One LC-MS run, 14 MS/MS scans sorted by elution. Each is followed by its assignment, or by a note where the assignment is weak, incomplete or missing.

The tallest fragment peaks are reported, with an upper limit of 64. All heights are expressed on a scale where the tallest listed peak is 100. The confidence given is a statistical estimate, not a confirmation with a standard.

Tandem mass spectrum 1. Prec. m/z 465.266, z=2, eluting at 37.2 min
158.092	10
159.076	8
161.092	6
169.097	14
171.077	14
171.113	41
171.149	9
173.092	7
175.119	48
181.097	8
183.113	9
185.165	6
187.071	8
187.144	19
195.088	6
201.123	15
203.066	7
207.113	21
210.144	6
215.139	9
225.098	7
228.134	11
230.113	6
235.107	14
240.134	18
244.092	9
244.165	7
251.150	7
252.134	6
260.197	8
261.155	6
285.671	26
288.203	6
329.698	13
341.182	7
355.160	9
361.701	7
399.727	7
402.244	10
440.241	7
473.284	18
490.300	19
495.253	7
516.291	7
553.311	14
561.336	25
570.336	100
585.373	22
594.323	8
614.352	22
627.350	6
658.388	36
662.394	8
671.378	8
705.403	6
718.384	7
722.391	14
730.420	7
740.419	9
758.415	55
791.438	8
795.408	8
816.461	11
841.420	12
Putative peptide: GISTPALNR as its M+1 isotope (prob. 98%)
Theoretical neutral mass: 927.5138 Da | Matched intensity: 45% | Stretches of unproven order: G1-I2, L7-N8
Identified fragments:
158.092	10	y1-NH3
159.076	8	?
161.092	6	?
169.097	14	internal PA
171.077	14	?
171.113	41	b2
171.149	9	?
173.092	7	?
175.119	48	y1
181.097	8	?
183.113	9	internal IS-H2O
185.165	6	?
187.071	8	?
187.144	19	?
195.088	6	?
201.123	15	internal IS
203.066	7	?
207.113	21	?
210.144	6	?
215.139	9	?
225.098	7	?
228.134	11	internal LN
230.113	6	?
235.107	14	?
240.134	18	b3-H2O
244.092	9	?
244.165	7	?
251.150	7	?
252.134	6	?
260.197	8	?
261.155	6	?
285.671	26	y5^2
288.203	6	?
329.698	13	?
341.182	7	b4-H2O
355.160	9	?
361.701	7	?
399.727	7	?
402.244	10	y3
440.241	7	?
473.284	18	y4
490.300	19	?
495.253	7	?
516.291	7	?
553.311	14	y5-NH3
561.336	25	?
570.336	100	y5
585.373	22	?
594.323	8	?
614.352	22	?
627.350	6	?
658.388	36	?
662.394	8	?
671.378	8	y6
705.403	6	?
718.384	7	?
722.391	14	?
730.420	7	?
740.419	9	?
758.415	55	y7
791.438	8	?
795.408	8	?
816.461	11	?
841.420	12	?

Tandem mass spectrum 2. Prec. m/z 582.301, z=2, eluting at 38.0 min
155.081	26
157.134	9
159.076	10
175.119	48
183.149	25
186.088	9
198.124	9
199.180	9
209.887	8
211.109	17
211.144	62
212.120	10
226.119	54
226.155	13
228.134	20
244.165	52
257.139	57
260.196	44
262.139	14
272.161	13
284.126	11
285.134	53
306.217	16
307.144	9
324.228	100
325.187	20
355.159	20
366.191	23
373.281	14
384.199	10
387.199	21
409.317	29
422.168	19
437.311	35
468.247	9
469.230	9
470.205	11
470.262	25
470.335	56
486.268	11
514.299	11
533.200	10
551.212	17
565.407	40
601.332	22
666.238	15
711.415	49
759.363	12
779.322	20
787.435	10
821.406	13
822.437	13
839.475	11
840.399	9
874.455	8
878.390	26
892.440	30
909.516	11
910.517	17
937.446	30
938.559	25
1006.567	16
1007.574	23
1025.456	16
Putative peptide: ASESSVTIPDR as its M+2 isotope (prob. 65%); TGIASTYPEPK (prob. 20%)
Another sequence also explains some of the peaks.
Identified fragments (top candidate):
155.081	26	?
157.134	9	?
159.076	10	b2
175.119	48	y1
183.149	25	?
186.088	9	?
198.124	9	?
199.180	9	?
209.887	8	?
211.109	17	?
211.144	62	?
212.120	10	?
226.119	54	?
226.155	13	?
228.134	20	?
244.165	52	?
257.139	57	?
260.196	44	?
262.139	14	?
272.161	13	?
284.126	11	?
285.134	53	?
306.217	16	?
307.144	9	?
324.228	100	?
325.187	20	?
355.159	20	?
366.191	23	?
373.281	14	?
384.199	10	?
387.199	21	y3
409.317	29	?
422.168	19	?
437.311	35	?
468.247	9	?
469.230	9	?
470.205	11	?
470.262	25	?
470.335	56	?
486.268	11	?
514.299	11	?
533.200	10	?
551.212	17	?
565.407	40	?
601.332	22	y5
666.238	15	?
711.415	49	?
759.363	12	?
779.322	20	?
787.435	10	y7
821.406	13	?
822.437	13	?
839.475	11	?
840.399	9	?
874.455	8	?
878.390	26	?
892.440	30	?
909.516	11	?
910.517	17	?
937.446	30	?
938.559	25	?
1006.567	16	?
1007.574	23	?
1025.456	16	?

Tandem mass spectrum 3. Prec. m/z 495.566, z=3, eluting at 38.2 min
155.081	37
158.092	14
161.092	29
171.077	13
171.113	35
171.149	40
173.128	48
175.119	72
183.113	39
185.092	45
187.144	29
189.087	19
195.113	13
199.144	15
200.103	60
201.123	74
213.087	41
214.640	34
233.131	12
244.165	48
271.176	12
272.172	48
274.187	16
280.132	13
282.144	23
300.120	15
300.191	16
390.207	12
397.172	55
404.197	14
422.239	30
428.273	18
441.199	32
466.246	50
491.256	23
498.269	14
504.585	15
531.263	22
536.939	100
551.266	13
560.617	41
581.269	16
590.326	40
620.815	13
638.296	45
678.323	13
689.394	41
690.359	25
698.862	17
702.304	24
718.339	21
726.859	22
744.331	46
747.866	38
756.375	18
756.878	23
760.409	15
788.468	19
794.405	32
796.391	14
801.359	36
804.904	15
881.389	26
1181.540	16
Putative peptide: EVTSSVHYENYR as its M+1 isotope (prob. 75%)
Identified fragments:
155.081	37	?
158.092	14	y1-NH3
161.092	29	?
171.077	13	?
171.113	35	?
171.149	40	?
173.128	48	?
175.119	72	y1
183.113	39	?
185.092	45	?
187.144	29	?
189.087	19	?
195.113	13	?
199.144	15	?
200.103	60	?
201.123	74	a2
213.087	41	?
214.640	34	?
233.131	12	?
244.165	48	?
271.176	12	?
272.172	48	?
274.187	16	?
280.132	13	?
282.144	23	?
300.120	15	?
300.191	16	?
390.207	12	?
397.172	55	?
404.197	14	?
422.239	30	?
428.273	18	?
441.199	32	y6^2
466.246	50	?
491.256	23	?
498.269	14	?
504.585	15	?
531.263	22	?
536.939	100	?
551.266	13	?
560.617	41	?
581.269	16	y4
590.326	40	?
620.815	13	?
638.296	45	?
678.323	13	?
689.394	41	?
690.359	25	?
698.862	17	?
702.304	24	?
718.339	21	?
726.859	22	?
744.331	46	y5
747.866	38	?
756.375	18	?
756.878	23	?
760.409	15	?
788.468	19	?
794.405	32	?
796.391	14	?
801.359	36	?
804.904	15	?
881.389	26	y6
1181.540	16	?

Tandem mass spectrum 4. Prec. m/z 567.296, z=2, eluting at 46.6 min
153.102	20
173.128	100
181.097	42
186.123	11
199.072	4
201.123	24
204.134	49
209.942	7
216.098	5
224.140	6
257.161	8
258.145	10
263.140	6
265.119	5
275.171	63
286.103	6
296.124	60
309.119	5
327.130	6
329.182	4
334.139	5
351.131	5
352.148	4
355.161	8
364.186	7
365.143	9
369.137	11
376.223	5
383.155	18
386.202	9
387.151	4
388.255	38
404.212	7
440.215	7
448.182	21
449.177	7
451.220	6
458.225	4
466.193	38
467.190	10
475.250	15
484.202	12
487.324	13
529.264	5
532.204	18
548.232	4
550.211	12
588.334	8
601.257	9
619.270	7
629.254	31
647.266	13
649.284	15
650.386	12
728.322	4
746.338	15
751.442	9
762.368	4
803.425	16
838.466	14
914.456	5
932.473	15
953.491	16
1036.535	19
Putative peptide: SLESQLAEQK as its M+1 isotope (prob. 99%)
Theoretical neutral mass: 1131.5772 Da | Matched intensity: 30% | Stretches of unproven order: S1-L2, S4-Q5, Q9-K10
Identified fragments:
153.102	20	?
173.128	100	a2
181.097	42	?
186.123	11	?
199.072	4	?
201.123	24	b2
204.134	49	?
209.942	7	?
216.098	5	?
224.140	6	?
257.161	8	y2-H2O
258.145	10	y2-NH3
263.140	6	?
265.119	5	?
275.171	63	y2
286.103	6	?
296.124	60	?
309.119	5	?
327.130	6	?
329.182	4	internal SQL
334.139	5	?
351.131	5	?
352.148	4	?
355.161	8	?
364.186	7	?
365.143	9	?
369.137	11	?
376.223	5	?
383.155	18	?
386.202	9	y3-H2O
387.151	4	?
388.255	38	?
404.212	7	y3
440.215	7	?
448.182	21	?
449.177	7	?
451.220	6	?
458.225	4	y4-NH3
466.193	38	?
467.190	10	?
475.250	15	y4
484.202	12	?
487.324	13	?
529.264	5	?
532.204	18	?
548.232	4	?
550.211	12	?
588.334	8	y5
601.257	9	?
619.270	7	?
629.254	31	?
647.266	13	?
649.284	15	?
650.386	12	?
728.322	4	?
746.338	15	?
751.442	9	?
762.368	4	?
803.425	16	y7
838.466	14	?
914.456	5	y8-H2O
932.473	15	y8
953.491	16	?
1036.535	19	?

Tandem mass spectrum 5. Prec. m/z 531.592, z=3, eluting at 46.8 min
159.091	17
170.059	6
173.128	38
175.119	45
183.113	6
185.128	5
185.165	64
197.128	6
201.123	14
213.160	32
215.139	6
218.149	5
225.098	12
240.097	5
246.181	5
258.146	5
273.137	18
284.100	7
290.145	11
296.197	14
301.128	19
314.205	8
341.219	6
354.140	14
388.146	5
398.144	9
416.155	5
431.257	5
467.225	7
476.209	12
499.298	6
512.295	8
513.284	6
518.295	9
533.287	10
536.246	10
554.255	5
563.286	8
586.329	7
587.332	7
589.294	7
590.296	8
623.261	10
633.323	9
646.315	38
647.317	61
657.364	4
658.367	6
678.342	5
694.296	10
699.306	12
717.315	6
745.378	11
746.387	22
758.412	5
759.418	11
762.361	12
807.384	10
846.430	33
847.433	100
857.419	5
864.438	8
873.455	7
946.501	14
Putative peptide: SHEISYIEDSGQVK as its M+1 isotope (prob. 90%)
Theoretical neutral mass: 1590.7526 Da | Matched intensity: 12% | Stretches of unproven order: S1-H2, G11-Q12, V13-K14
Identified fragments:
159.091	17	?
170.059	6	?
173.128	38	?
175.119	45	?
183.113	6	?
185.128	5	?
185.165	64	?
197.128	6	?
201.123	14	?
213.160	32	?
215.139	6	?
218.149	5	?
225.098	12	b2
240.097	5	?
246.181	5	y2
258.146	5	?
273.137	18	?
284.100	7	?
290.145	11	?
296.197	14	?
301.128	19	?
314.205	8	?
341.219	6	?
354.140	14	b3
388.146	5	?
398.144	9	?
416.155	5	?
431.257	5	y4
467.225	7	b4
476.209	12	?
499.298	6	?
512.295	8	?
513.284	6	?
518.295	9	y5
533.287	10	?
536.246	10	b5-H2O
554.255	5	b5
563.286	8	?
586.329	7	?
587.332	7	?
589.294	7	?
590.296	8	?
623.261	10	?
633.323	9	y6
646.315	38	?
647.317	61	?
657.364	4	?
658.367	6	?
678.342	5	?
694.296	10	?
699.306	12	b6-H2O
717.315	6	b6
745.378	11	?
746.387	22	?
758.412	5	?
759.418	11	?
762.361	12	y7
807.384	10	?
846.430	33	?
847.433	100	?
857.419	5	?
864.438	8	?
873.455	7	?
946.501	14	?

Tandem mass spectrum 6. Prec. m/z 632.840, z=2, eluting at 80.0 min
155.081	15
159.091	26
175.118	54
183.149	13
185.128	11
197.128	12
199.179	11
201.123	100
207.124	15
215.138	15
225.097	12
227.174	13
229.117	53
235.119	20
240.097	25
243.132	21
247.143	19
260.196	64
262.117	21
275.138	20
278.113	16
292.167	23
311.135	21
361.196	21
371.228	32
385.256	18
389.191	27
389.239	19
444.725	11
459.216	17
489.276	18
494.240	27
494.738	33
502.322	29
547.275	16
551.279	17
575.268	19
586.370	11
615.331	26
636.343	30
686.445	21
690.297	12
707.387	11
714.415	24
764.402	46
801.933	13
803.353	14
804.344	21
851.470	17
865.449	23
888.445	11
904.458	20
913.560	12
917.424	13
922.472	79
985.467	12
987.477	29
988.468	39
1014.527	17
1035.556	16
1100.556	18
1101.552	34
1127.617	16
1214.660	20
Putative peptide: DLLGTGAFSQVR as its M+1 isotope (prob. 99%)
Theoretical neutral mass: 1262.6619 Da | Matched intensity: 30% | Stretches of unproven order: D1-L2, S9-V11
Identified fragments:
155.081	15	?
159.091	26	?
175.118	54	y1
183.149	13	?
185.128	11	?
197.128	12	?
199.179	11	?
201.123	100	a2
207.124	15	?
215.138	15	?
225.097	12	?
227.174	13	?
229.117	53	b2
235.119	20	?
240.097	25	?
243.132	21	?
247.143	19	?
260.196	64	?
262.117	21	?
275.138	20	?
278.113	16	?
292.167	23	?
311.135	21	?
361.196	21	?
371.228	32	?
385.256	18	?
389.191	27	?
389.239	19	?
444.725	11	?
459.216	17	?
489.276	18	y4
494.240	27	?
494.738	33	?
502.322	29	?
547.275	16	?
551.279	17	?
575.268	19	?
586.370	11	?
615.331	26	?
636.343	30	y5
686.445	21	?
690.297	12	?
707.387	11	y6
714.415	24	?
764.402	46	y7
801.933	13	?
803.353	14	?
804.344	21	?
851.470	17	?
865.449	23	y8
888.445	11	?
904.458	20	y9-H2O
913.560	12	?
917.424	13	?
922.472	79	y9
985.467	12	?
987.477	29	?
988.468	39	?
1014.527	17	?
1035.556	16	y10
1100.556	18	?
1101.552	34	?
1127.617	16	?
1214.660	20	?

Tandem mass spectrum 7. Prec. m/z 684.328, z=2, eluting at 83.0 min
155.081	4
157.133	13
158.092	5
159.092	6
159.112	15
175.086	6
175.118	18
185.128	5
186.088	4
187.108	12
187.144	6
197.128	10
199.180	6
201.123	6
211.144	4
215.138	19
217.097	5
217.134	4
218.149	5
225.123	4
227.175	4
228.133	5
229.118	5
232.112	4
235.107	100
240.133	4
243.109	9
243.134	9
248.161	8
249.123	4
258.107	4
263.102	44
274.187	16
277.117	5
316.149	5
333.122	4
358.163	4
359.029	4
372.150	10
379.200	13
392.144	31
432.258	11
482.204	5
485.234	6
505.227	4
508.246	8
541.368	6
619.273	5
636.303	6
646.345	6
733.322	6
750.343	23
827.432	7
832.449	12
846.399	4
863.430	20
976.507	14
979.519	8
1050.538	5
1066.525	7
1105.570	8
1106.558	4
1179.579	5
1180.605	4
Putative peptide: DFELLNQEMTK (prob. 99%)
Theoretical neutral mass: 1366.6439 Da | Matched intensity: 60% | Stretches of unproven order: D1-F2, T10-K11
Identified fragments:
155.081	4	?
157.133	13	?
158.092	5	?
159.092	6	?
159.112	15	?
175.086	6	?
175.118	18	?
185.128	5	?
186.088	4	?
187.108	12	?
187.144	6	?
197.128	10	?
199.180	6	internal LL-CO
201.123	6	?
211.144	4	?
215.138	19	internal EL-CO
217.097	5	?
217.134	4	?
218.149	5	?
225.123	4	internal EL-H2O
227.175	4	internal LL
228.133	5	internal LN
229.118	5	?
232.112	4	?
235.107	100	a2
240.133	4	?
243.109	9	internal NQ
243.134	9	internal EL
248.161	8	y2
249.123	4	internal FE-CO
258.107	4	internal QE
263.102	44	b2
274.187	16	?
277.117	5	internal FE
316.149	5	?
333.122	4	?
358.163	4	?
359.029	4	?
372.150	10	internal NQE
379.200	13	y3
392.144	31	b3
432.258	11	?
482.204	5	?
485.234	6	internal LNQE
505.227	4	b4
508.246	8	y4
541.368	6	?
619.273	5	y5-NH3
636.303	6	y5
646.345	6	?
733.322	6	y6-NH3
750.343	23	y6
827.432	7	?
832.449	12	?
846.399	4	y7-NH3
863.430	20	y7
976.507	14	y8
979.519	8	?
1050.538	5	?
1066.525	7	?
1105.570	8	y9
1106.558	4	?
1179.579	5	?
1180.605	4	?

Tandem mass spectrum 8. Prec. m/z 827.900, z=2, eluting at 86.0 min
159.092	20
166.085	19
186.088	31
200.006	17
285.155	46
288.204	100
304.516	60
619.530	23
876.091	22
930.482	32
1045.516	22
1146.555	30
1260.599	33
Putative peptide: GAGVALGM(+15.99)FNTDESIR as its M+1 isotope (prob. 45%)
Identified fragments:
159.092	20	?
166.085	19	?
186.088	31	b3
200.006	17	?
285.155	46	b4
288.204	100	y2
304.516	60	?
619.530	23	?
876.091	22	?
930.482	32	?
1045.516	22	?
1146.555	30	?
1260.599	33	?

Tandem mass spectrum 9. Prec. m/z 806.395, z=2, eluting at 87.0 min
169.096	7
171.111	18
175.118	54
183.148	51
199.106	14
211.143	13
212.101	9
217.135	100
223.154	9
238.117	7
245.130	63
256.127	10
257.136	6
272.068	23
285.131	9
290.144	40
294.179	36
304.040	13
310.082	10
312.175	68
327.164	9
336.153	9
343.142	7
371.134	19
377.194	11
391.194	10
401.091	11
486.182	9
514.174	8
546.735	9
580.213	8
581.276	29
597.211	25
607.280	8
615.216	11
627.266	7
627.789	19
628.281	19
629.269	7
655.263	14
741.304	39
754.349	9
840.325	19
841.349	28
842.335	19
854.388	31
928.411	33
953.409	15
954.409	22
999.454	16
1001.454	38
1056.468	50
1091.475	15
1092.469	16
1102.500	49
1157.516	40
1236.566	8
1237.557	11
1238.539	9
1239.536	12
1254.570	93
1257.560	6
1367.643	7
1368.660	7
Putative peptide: MILPTGASSFTEAMR (prob. 99%)
Theoretical neutral mass: 1610.7796 Da | Matched intensity: 39% | Stretches of unproven order: M1-I2, T11-E12, A13-M14
Identified fragments:
169.096	7	?
171.111	18	?
175.118	54	y1
183.148	51	?
199.106	14	?
211.143	13	?
212.101	9	?
217.135	100	a2
223.154	9	?
238.117	7	internal PTG-H2O
245.130	63	b2
256.127	10	internal PTG
257.136	6	?
272.068	23	?
285.131	9	?
290.144	40	?
294.179	36	?
304.040	13	?
310.082	10	?
312.175	68	?
327.164	9	internal PTGA
336.153	9	internal SFT
343.142	7	?
371.134	19	?
377.194	11	y3
391.194	10	?
401.091	11	?
486.182	9	?
514.174	8	?
546.735	9	?
580.213	8	?
581.276	29	?
597.211	25	?
607.280	8	y5
615.216	11	?
627.266	7	?
627.789	19	y12^2
628.281	19	?
629.269	7	?
655.263	14	?
741.304	39	?
754.349	9	y6
840.325	19	?
841.349	28	?
842.335	19	?
854.388	31	?
928.411	33	y8
953.409	15	?
954.409	22	?
999.454	16	y9
1001.454	38	?
1056.468	50	y10
1091.475	15	?
1092.469	16	?
1102.500	49	?
1157.516	40	y11
1236.566	8	y12-H2O
1237.557	11	?
1238.539	9	?
1239.536	12	?
1254.570	93	y12
1257.560	6	?
1367.643	7	y13
1368.660	7	?

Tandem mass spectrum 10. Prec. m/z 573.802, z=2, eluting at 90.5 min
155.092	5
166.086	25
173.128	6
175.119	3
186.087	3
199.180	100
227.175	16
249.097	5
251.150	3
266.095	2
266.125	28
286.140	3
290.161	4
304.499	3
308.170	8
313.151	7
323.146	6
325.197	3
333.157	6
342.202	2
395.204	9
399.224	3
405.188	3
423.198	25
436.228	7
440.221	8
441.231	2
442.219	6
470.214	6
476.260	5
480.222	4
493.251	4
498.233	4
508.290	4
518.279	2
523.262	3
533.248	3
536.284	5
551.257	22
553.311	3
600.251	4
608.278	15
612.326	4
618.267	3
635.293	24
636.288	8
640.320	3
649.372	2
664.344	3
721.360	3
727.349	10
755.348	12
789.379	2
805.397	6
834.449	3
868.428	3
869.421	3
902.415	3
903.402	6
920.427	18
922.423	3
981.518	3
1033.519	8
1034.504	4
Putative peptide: LLDGIHQGFF (prob. 99%)
Theoretical neutral mass: 1145.5869 Da | Matched intensity: 64% | Stretches of unproven order: Q7-G8
Identified fragments:
155.092	5	?
166.086	25	y1
173.128	6	?
175.119	3	?
186.087	3	internal QG
199.180	100	a2
227.175	16	b2
249.097	5	?
251.150	3	internal IH
266.095	2	?
266.125	28	internal HQ
286.140	3	internal LDG
290.161	4	?
304.499	3	?
308.170	8	internal GIH
313.151	7	y2
323.146	6	internal HQG
325.197	3	?
333.157	6	internal QGF
342.202	2	b3
395.204	9	?
399.224	3	b4
405.188	3	?
423.198	25	internal DGIH
436.228	7	internal GIHQ
440.221	8	?
441.231	2	?
442.219	6	?
470.214	6	internal HQGF
476.260	5	?
480.222	4	y4-H2O
493.251	4	?
498.233	4	y4
508.290	4	?
518.279	2	?
523.262	3	?
533.248	3	?
536.284	5	?
551.257	22	?
553.311	3	?
600.251	4	?
608.278	15	?
612.326	4	?
618.267	3	y5-NH3
635.293	24	y5
636.288	8	?
640.320	3	?
649.372	2	b6
664.344	3	?
721.360	3	?
727.349	10	?
755.348	12	?
789.379	2	?
805.397	6	y7
834.449	3	b8
868.428	3	?
869.421	3	?
902.415	3	y8-H2O
903.402	6	y8-NH3
920.427	18	y8
922.423	3	?
981.518	3	b9
1033.519	8	y9
1034.504	4	?

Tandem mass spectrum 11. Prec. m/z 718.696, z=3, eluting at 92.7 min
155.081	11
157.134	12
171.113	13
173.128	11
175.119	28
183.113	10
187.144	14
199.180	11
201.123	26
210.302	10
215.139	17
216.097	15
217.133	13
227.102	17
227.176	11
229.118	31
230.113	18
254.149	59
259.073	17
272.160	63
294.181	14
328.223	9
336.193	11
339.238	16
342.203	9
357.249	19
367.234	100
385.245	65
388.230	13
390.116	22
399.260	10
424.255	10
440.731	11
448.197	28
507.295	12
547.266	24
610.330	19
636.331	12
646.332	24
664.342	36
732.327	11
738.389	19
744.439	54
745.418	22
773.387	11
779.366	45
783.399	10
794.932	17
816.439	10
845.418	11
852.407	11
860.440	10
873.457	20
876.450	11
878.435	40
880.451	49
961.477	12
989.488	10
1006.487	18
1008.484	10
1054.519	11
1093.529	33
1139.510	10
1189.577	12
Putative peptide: YFHVVVAGPESSPFEGGVFK as its M+1 isotope (prob. 99%)
Theoretical neutral mass: 2152.0629 Da | Matched intensity: 22% | Stretches of unproven order: Y1-H3, V6-A7, P9-E10, G17-V18, F19-K20
Identified fragments:
155.081	11	?
157.134	12	?
171.113	13	?
173.128	11	?
175.119	28	?
183.113	10	?
187.144	14	?
199.180	11	?
201.123	26	?
210.302	10	?
215.139	17	?
216.097	15	?
217.133	13	?
227.102	17	?
227.176	11	?
229.118	31	?
230.113	18	?
254.149	59	y5^2
259.073	17	?
272.160	63	?
294.181	14	y2
328.223	9	?
336.193	11	?
339.238	16	?
342.203	9	?
357.249	19	?
367.234	100	?
385.245	65	?
388.230	13	?
390.116	22	?
399.260	10	?
424.255	10	?
440.731	11	y8^2
448.197	28	b3
507.295	12	y5
547.266	24	b4
610.330	19	?
636.331	12	y6
646.332	24	b5
664.342	36	?
732.327	11	?
738.389	19	?
744.439	54	?
745.418	22	?
773.387	11	?
779.366	45	?
783.399	10	y7
794.932	17	?
816.439	10	b7
845.418	11	?
852.407	11	b16^2
860.440	10	?
873.457	20	b8
876.450	11	?
878.435	40	?
880.451	49	y8
961.477	12	?
989.488	10	?
1006.487	18	?
1008.484	10	?
1054.519	11	y10
1093.529	33	?
1139.510	10	?
1189.577	12	?

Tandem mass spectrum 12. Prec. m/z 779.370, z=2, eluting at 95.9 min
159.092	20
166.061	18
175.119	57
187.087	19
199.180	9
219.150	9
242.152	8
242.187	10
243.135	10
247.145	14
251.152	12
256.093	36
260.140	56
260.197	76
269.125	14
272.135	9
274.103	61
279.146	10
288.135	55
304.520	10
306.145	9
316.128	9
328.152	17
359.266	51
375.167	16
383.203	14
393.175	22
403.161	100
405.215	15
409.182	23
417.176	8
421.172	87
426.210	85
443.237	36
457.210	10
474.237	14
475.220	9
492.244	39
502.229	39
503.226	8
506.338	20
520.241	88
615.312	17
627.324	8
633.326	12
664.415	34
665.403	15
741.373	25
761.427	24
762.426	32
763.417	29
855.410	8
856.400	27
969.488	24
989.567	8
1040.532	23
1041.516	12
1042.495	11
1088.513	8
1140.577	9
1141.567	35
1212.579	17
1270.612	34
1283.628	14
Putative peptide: TWETAIN(+0.98)NAAYFR (prob. 95%)
Theoretical neutral mass: 1556.7260 Da | Matched intensity: 23% | Stretches of unproven order: T1-W2, A9-F12
Identified fragments:
159.092	20	W immonium
166.061	18	?
175.119	57	y1
187.087	19	?
199.180	9	?
219.150	9	?
242.152	8	?
242.187	10	?
243.135	10	?
247.145	14	?
251.152	12	?
256.093	36	?
260.140	56	a2
260.197	76	?
269.125	14	?
272.135	9	?
274.103	61	?
279.146	10	?
288.135	55	b2
304.520	10	?
306.145	9	internal AAY
316.128	9	?
328.152	17	?
359.266	51	?
375.167	16	?
383.203	14	?
393.175	22	?
403.161	100	?
405.215	15	?
409.182	23	?
417.176	8	b3
421.172	87	?
426.210	85	?
443.237	36	?
457.210	10	?
474.237	14	?
475.220	9	?
492.244	39	?
502.229	39	?
503.226	8	?
506.338	20	?
520.241	88	?
615.312	17	?
627.324	8	y5
633.326	12	?
664.415	34	?
665.403	15	?
741.373	25	y6
761.427	24	?
762.426	32	?
763.417	29	?
855.410	8	?
856.400	27	y7
969.488	24	y8
989.567	8	?
1040.532	23	y9
1041.516	12	?
1042.495	11	?
1088.513	8	?
1140.577	9	?
1141.567	35	y10
1212.579	17	?
1270.612	34	y11
1283.628	14	?

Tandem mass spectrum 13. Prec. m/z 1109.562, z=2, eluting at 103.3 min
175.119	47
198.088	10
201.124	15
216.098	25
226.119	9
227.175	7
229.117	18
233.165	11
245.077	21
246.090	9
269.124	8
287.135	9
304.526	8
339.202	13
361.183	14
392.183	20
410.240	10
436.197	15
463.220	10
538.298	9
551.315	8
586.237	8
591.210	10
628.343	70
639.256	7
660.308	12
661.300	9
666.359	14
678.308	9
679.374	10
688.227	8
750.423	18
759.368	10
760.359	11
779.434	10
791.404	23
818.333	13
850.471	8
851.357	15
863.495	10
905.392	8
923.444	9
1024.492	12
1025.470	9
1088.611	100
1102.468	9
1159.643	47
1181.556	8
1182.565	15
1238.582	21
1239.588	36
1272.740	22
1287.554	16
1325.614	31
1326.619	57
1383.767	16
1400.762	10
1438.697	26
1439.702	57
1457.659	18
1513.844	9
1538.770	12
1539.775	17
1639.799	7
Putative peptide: DEENTNLQLAPQLAQQLYK as its M+2 isotope (prob. 35%); DEEN(+0.98)TNLQLAPQLAQQLYK as its M+1 isotope (prob. 30%); DEENTN(+0.98)LQLAPQLAQQLYK as its M+1 isotope (prob. 30%)
A deamidated peptide is hard to tell from a heavier isotope of the unmodified one.
Identified fragments (top candidate):
175.119	47	?
198.088	10	?
201.124	15	?
216.098	25	?
226.119	9	?
227.175	7	?
229.117	18	?
233.165	11	?
245.077	21	b2
246.090	9	?
269.124	8	?
287.135	9	?
304.526	8	?
339.202	13	internal PQL
361.183	14	?
392.183	20	?
410.240	10	internal QLAP
436.197	15	?
463.220	10	?
538.298	9	internal PQLAQ
551.315	8	y4
586.237	8	?
591.210	10	?
628.343	70	?
639.256	7	?
660.308	12	?
661.300	9	?
666.359	14	?
678.308	9	?
679.374	10	y5
688.227	8	?
750.423	18	y6
759.368	10	?
760.359	11	?
779.434	10	?
791.404	23	?
818.333	13	?
850.471	8	?
851.357	15	?
863.495	10	y7
905.392	8	?
923.444	9	?
1024.492	12	?
1025.470	9	?
1088.611	100	y9
1102.468	9	?
1159.643	47	y10
1181.556	8	?
1182.565	15	?
1238.582	21	?
1239.588	36	?
1272.740	22	y11
1287.554	16	?
1325.614	31	?
1326.619	57	?
1383.767	16	y12-NH3
1400.762	10	y12
1438.697	26	?
1439.702	57	?
1457.659	18	?
1513.844	9	y13
1538.770	12	?
1539.775	17	?
1639.799	7	?

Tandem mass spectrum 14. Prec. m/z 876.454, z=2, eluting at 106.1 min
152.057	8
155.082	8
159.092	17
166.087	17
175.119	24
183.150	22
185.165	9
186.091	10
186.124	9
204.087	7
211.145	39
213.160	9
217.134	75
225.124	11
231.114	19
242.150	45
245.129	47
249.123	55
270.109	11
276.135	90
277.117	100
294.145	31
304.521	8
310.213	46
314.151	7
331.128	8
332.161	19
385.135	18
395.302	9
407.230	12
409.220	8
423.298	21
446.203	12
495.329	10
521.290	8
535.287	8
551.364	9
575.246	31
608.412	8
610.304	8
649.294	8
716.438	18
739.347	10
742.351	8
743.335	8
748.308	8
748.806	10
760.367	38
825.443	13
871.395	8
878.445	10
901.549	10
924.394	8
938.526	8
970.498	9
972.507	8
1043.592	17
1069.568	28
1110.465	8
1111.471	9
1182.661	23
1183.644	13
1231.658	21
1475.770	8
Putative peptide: FEPFSNEGKPLVIQF (prob. 99%)
Theoretical neutral mass: 1750.8930 Da | Matched intensity: 41% | Stretches of unproven order: F1-E2, P3-F4, S5-E7, G8-K9, P10-V12
Identified fragments:
152.057	8	?
155.082	8	?
159.092	17	?
166.087	17	y1
175.119	24	?
183.150	22	?
185.165	9	?
186.091	10	?
186.124	9	?
204.087	7	?
211.145	39	?
213.160	9	?
217.134	75	?
225.124	11	?
231.114	19	?
242.150	45	?
245.129	47	?
249.123	55	a2
270.109	11	?
276.135	90	y2-H2O
277.117	100	b2
294.145	31	y2
304.521	8	?
310.213	46	internal PLV
314.151	7	internal PFS-H2O
331.128	8	?
332.161	19	internal PFS
385.135	18	?
395.302	9	?
407.230	12	y3
409.220	8	?
423.298	21	internal PLVI
446.203	12	internal PFSN
495.329	10	?
521.290	8	?
535.287	8	?
551.364	9	?
575.246	31	internal PFSNE
608.412	8	?
610.304	8	?
649.294	8	?
716.438	18	y6
739.347	10	?
742.351	8	?
743.335	8	?
748.308	8	?
748.806	10	?
760.367	38	?
825.443	13	?
871.395	8	?
878.445	10	?
901.549	10	y8
924.394	8	?
938.526	8	?
970.498	9	?
972.507	8	?
1043.592	17	?
1069.568	28	?
1110.465	8	?
1111.471	9	?
1182.661	23	?
1183.644	13	?
1231.658	21	y11
1475.770	8	y13

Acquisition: Descriptive proteome of circulating hemocytes from the Lake Baikal endemic amphipod Eulimnogammarus verrucosus, to catalogue hemocyte proteins including immune-related ones. Two protein extracts were prepared, one with and one without SDS to improve membrane protein recovery, each measured in three technical replicates. Protein digestion was performed with trypsin. Spectra were acquired on Q Exactive.